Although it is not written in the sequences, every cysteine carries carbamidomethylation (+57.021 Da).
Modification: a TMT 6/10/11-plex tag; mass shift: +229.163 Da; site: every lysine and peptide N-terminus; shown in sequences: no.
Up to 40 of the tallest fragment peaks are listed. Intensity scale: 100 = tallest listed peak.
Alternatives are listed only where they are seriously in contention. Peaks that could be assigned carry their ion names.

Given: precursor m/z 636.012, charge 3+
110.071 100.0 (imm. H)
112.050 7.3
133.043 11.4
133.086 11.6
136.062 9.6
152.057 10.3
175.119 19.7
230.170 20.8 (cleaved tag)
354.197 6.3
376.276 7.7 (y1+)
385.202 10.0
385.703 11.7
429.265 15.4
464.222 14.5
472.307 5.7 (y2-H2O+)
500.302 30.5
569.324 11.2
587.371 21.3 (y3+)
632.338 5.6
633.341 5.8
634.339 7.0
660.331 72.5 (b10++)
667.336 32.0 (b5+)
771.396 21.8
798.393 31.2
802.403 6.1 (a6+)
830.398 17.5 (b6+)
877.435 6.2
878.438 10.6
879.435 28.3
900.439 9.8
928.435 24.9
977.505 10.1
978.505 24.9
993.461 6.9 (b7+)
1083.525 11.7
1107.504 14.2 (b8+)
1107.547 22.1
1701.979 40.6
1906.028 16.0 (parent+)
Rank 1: GGAHDYYNVLPNK
Probability: 99%
Modifications: only the fixed ones
Formula: C81[13C]8H134N20[15N]2O24
Calculated monoisotopic mass: 1905.0150 Da
Cleavages seen: 6 of 12
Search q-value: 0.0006
Source protein: Xaa-Arg dipeptidase (PM20D2, Q8IYS1)
Protein positions: 309-321
Order not shown by the fragments: G1-D5, V9-L10, P11-N12

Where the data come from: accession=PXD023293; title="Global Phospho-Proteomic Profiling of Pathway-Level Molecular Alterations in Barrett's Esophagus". Sample from Homo sapiens. The sample: material: esophageal biopsy; multiplexed: Barrett's esophagus, paired adjacent normal and non-Barrett's control biopsies. The enzyme used for digestion was trypsin. For these measurements the instrument was Q Exactive HF-X. Where isotope peaks gave a fragment's charge, it was converted to its singly charged m/z.